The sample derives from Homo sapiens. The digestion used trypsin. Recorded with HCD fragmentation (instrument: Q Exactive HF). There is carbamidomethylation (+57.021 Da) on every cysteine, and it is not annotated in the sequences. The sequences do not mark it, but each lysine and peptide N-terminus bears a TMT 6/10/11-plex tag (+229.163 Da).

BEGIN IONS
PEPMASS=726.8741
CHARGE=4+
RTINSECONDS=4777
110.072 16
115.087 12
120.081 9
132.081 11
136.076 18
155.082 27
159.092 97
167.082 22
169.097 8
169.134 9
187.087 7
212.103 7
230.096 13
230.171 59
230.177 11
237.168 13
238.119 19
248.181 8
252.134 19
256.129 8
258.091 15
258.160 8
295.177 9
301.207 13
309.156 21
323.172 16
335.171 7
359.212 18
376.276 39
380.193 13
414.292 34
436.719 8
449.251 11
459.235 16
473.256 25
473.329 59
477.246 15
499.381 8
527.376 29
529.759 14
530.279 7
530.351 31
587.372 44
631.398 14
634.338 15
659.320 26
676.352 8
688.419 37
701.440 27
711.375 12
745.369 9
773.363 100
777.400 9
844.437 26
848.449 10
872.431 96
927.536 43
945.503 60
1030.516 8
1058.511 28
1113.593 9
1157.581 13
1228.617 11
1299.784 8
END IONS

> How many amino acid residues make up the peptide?
25 residues.

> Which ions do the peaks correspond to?
y1 376.28
y2 473.33
y2²⁺ 237.17
y3 530.35
y4 587.37
y5 688.42
y6 848.45
y7 945.50
y9 1113.59
y11²⁺ 634.34
y13²⁺ 711.38
b1 359.21
b2 473.26
b3 530.28
b4 659.32
b5 773.36
b6 872.43
b7 1058.51
b8 1157.58
b9 1228.62
a5 745.37
a6 844.44
a7 1030.52
PG internal 155.08
AP internal 169.10
GPG internal 212.10
PC-CO internal 230.10
APS-H2O internal 238.12
PGP internal 252.13
APS internal 256.13
PC internal 258.09
PGPG internal 309.16
APGP internal 323.17
PGPGPA internal 477.25
W immonium 159.09
tag ion 230.17

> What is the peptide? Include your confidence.
1. ENGENVWVAPSAPGPGPAPCTGGPK [0.99]

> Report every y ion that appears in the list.
y1, y2, y3, y4, y5, y6, y7, y9, y11 and y13.